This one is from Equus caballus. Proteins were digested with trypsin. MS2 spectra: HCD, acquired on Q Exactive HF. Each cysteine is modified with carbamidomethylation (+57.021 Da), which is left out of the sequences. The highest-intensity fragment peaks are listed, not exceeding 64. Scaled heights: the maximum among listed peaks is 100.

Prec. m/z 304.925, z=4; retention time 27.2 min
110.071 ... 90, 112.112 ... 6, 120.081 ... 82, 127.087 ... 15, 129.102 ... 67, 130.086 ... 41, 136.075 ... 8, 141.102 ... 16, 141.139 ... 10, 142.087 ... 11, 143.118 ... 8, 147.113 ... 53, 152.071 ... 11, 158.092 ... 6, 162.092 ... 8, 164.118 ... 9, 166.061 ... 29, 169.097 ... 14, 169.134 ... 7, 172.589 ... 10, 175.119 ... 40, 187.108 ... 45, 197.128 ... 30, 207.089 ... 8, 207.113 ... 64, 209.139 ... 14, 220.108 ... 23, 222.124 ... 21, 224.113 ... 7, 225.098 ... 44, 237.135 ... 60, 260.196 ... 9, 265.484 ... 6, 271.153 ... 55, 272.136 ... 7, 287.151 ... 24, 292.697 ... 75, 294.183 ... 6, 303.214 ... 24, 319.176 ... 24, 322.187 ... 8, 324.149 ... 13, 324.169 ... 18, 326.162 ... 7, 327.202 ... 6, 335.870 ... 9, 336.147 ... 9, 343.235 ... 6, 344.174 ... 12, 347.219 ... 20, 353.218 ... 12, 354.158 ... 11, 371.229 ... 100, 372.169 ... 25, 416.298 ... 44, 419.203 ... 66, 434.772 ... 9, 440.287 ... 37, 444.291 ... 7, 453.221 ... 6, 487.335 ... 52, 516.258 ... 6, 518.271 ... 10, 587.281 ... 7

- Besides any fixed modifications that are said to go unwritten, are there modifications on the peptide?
  None to report.

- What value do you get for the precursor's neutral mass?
  1215.671 Da. Working: subtract the proton mass 1.00728 from the m/z, then multiply by 4.

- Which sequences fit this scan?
  DVFRDPALKR
P(correct): 0.99

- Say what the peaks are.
    120.08 imm. F
  158.09 y1-17
  175.12 y1
  187.11 a2
  292.70 y5^2
  303.21 y2
  416.30 y3
  419.20 internal FRD
  487.34 y4
  516.26 internal FRDP
  518.27 b4

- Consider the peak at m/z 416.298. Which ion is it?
  m/z 416.298 corresponds to y3, i.e. the last 3 residues (LKR), charge 1+.

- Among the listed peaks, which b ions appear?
  b4.

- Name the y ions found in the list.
  y1, y2, y3, y4 and y5.